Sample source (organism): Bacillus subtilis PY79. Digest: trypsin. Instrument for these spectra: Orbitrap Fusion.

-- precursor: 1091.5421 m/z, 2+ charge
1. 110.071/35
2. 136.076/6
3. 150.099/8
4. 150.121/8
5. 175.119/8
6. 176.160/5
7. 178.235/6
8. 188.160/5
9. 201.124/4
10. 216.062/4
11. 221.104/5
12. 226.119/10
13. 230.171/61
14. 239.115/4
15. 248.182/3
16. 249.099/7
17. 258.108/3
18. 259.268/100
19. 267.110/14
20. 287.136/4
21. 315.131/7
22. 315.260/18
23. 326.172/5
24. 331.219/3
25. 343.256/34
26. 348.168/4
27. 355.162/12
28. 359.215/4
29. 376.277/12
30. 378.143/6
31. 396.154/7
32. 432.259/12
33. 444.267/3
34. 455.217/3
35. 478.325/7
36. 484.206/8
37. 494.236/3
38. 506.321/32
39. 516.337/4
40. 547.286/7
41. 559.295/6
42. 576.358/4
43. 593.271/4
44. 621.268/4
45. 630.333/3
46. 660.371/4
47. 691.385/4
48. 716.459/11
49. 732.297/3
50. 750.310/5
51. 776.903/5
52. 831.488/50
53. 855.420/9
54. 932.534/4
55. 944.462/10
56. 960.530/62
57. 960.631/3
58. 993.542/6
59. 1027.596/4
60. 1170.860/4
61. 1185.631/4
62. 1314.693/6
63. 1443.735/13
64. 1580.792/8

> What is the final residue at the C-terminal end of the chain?
The residue is asparagine (N).

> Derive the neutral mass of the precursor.
2181.070 Da. Working: subtract the proton mass 1.00728 from the m/z, then multiply by 2.

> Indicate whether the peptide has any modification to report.
Reportable modification: yes; a TMT 6/10/11-plex tag on the N-terminus.

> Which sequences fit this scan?
[+229.1629]-IYPLDEPQEEHEVQLN
Posterior probability: 0.99
Lower-ranked matches: n/a

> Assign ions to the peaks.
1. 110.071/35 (imm. H)
2. 136.076/6 (imm. Y)
3. 150.099/8 (n/a)
4. 150.121/8 (n/a)
5. 175.119/8 (n/a)
6. 176.160/5 (n/a)
7. 178.235/6 (n/a)
8. 188.160/5 (n/a)
9. 201.124/4 (n/a)
10. 216.062/4 (n/a)
11. 221.104/5 (n/a)
12. 226.119/10 (int(PQ))
13. 230.171/61 (whole tag)
14. 239.115/4 (int(EH-CO))
15. 248.182/3 (n/a)
16. 249.099/7 (int(EH-H2O))
17. 258.108/3 (int(QE))
18. 259.268/100 (n/a)
19. 267.110/14 (int(EH))
20. 287.136/4 (n/a)
21. 315.131/7 (n/a)
22. 315.260/18 (a1)
23. 326.172/5 (int(PLD))
24. 331.219/3 (n/a)
25. 343.256/34 (b1)
26. 348.168/4 (n/a)
27. 355.162/12 (int(EPQ))
28. 359.215/4 (n/a)
29. 376.277/12 (n/a)
30. 378.143/6 (int(EEH-H2O))
31. 396.154/7 (int(EEH))
32. 432.259/12 (n/a)
33. 444.267/3 (n/a)
34. 455.217/3 (int(PLDE))
35. 478.325/7 (a2)
36. 484.206/8 (int(EPQE))
37. 494.236/3 (int(HEVQ))
38. 506.321/32 (b2)
39. 516.337/4 (n/a)
40. 547.286/7 (n/a)
41. 559.295/6 (n/a)
42. 576.358/4 (n/a)
43. 593.271/4 (n/a)
44. 621.268/4 (int(PQEEH))
45. 630.333/3 (n/a)
46. 660.371/4 (n/a)
47. 691.385/4 (n/a)
48. 716.459/11 (b4)
49. 732.297/3 (n/a)
50. 750.310/5 (int(PQEEHE))
51. 776.903/5 (n/a)
52. 831.488/50 (b5)
53. 855.420/9 (b12^2)
54. 932.534/4 (a6)
55. 944.462/10 (n/a)
56. 960.530/62 (b6)
57. 960.631/3 (n/a)
58. 993.542/6 (n/a)
59. 1027.596/4 (n/a)
60. 1170.860/4 (n/a)
61. 1185.631/4 (n/a)
62. 1314.693/6 (b9)
63. 1443.735/13 (b10)
64. 1580.792/8 (b11)

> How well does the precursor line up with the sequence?
By calculation the m/z is 1091.5469, which means an error of -4.4 ppm.